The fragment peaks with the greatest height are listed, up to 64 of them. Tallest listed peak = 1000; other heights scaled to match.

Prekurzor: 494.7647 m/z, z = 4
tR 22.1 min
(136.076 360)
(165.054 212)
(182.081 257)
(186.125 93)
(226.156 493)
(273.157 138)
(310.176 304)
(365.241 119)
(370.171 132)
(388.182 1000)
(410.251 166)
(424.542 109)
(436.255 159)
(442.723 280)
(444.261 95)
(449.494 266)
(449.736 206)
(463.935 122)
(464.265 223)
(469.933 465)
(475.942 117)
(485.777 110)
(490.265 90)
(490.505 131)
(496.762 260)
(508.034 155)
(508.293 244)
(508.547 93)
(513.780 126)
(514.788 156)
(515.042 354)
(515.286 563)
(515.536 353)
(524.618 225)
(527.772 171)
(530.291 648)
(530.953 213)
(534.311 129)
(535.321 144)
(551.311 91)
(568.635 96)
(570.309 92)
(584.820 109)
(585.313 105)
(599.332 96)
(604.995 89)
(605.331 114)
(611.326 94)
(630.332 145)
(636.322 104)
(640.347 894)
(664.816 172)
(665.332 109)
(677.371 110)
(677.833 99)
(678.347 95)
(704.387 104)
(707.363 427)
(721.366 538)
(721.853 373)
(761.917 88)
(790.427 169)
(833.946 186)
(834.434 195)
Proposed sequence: SGKDPDRFRPDGLPKKY (confident)
Mods: none | Calculated monoisotopic mass: 1975.0276 Da | Mass error: +1.1 ppm | Share of listed intensity explained: 33% | Backbone bonds with an ion: 9 of 16 | Organism: Homo sapiens
Matched peaks: 136.08 imm. Y; 182.08 y1; 273.16 b3; 310.18 y2; 370.17 b4-H2O; 388.18 b4; 424.54 b11+++; 490.27 p-H2O++++; 490.51 p-NH3++++; 530.29 y13+++; 535.32 y4; 568.64 y14+++; 611.33 y15+++; 630.33 y16+++; 636.32 b11++; 664.82 b12++; 721.37 b13++; 833.95 b15++

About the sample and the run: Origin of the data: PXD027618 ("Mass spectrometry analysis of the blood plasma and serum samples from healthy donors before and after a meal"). organism=Homo sapiens. Sample details: material: blood serum; clinical group: healthy; extract: endogenous peptides (below 10 kDa ultrafiltrate, C18 desalted). The peptides went into the measurement without being digested by a protease. Which instrument? Q Exactive HF.